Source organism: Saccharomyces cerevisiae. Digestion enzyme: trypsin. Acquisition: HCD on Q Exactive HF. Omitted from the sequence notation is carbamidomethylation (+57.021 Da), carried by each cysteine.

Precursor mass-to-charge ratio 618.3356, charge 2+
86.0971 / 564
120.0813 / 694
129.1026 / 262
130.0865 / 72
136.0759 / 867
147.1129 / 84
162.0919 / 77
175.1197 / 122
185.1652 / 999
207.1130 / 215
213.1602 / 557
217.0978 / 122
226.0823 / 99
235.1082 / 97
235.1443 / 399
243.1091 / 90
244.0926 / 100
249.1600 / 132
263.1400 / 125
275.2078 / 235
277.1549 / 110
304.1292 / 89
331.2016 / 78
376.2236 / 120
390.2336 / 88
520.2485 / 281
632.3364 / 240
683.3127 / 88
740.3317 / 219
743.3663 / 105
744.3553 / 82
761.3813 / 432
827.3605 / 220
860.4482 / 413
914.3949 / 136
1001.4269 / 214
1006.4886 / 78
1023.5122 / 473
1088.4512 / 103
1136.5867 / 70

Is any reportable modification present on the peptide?
No.

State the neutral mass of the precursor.
1234.657 Da; that is (m/z − 1.00728) times 2.

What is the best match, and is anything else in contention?
  VLYVENQDKK (99%)

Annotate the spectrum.
147.1129 -> y1 +K | 275.2078 -> y2 +K | 390.2336 -> y3 +D | 632.3364 -> y5 +NQ | 761.3813 -> y6 +E | 860.4482 -> y7 +V | 1023.5122 -> y8 +Y | 1136.5867 -> y9 +L | 213.1602 -> b2 +VL | 376.2236 -> b3 +Y | 129.1026 -> y1-H2O | 130.0865 -> y1-NH3 | 743.3663 -> y6-H2O | 744.3553 -> y6-NH3 | 1006.4886 -> y8-NH3 | 185.1652 -> a2 | 226.0823 -> internal EN-H2O | 235.1443 -> internal YV-CO | 243.1091 -> internal NQ | 244.0926 -> internal EN | 249.1600 -> internal LY-CO | 263.1400 -> internal YV | 277.1549 -> internal LY | 86.0971 -> imm(L/I) | 136.0759 -> imm(Y)

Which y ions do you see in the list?
y1, y2, y3, y5, y6, y7, y8 and y9.